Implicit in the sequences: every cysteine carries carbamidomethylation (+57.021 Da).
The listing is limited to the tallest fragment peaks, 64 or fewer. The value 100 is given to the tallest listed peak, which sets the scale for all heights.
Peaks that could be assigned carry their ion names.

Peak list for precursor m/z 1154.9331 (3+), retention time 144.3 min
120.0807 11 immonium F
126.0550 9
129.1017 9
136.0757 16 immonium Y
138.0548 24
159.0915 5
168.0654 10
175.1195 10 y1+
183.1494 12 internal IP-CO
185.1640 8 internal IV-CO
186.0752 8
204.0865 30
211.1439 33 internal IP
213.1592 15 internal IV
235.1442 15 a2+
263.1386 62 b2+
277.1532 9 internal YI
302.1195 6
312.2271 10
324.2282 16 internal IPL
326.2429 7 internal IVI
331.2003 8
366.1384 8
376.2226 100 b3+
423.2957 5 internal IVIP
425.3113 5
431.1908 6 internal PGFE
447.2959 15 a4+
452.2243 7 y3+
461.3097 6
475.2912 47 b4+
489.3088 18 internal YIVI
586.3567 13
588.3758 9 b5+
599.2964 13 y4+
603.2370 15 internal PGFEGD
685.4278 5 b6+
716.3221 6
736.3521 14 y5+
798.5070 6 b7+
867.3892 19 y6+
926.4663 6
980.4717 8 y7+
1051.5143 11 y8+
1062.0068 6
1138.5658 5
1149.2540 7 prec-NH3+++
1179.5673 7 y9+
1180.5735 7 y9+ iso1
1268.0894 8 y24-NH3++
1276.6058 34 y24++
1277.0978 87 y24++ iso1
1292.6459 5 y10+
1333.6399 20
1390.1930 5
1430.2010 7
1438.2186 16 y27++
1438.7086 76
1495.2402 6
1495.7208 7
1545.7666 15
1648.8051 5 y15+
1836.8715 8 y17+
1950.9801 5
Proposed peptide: VYIVIPLLPGFEGDISTGGGNALQAIMHFNYR
Chance of being right: 0.99
Mods: none | Mass error: -0.9 ppm | Intensity explained: 69% | Source protein: Phospholipase D1 (Pld1, Q9Z280) | Residues: 817-848 | Taxon: Mus musculus | Observed mass: 3461.777 Da | Order taken from the database: V1-Y2, P9-I15, S16-T17, G18-A22, N30-Y31

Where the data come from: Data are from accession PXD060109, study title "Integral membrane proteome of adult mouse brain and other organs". The specimen is from Mus musculus. The sample: genotype: wild type; material: intestine; extract: integral membrane fraction (carbonate-extracted); time: adult. Protein digestion was performed with trypsin.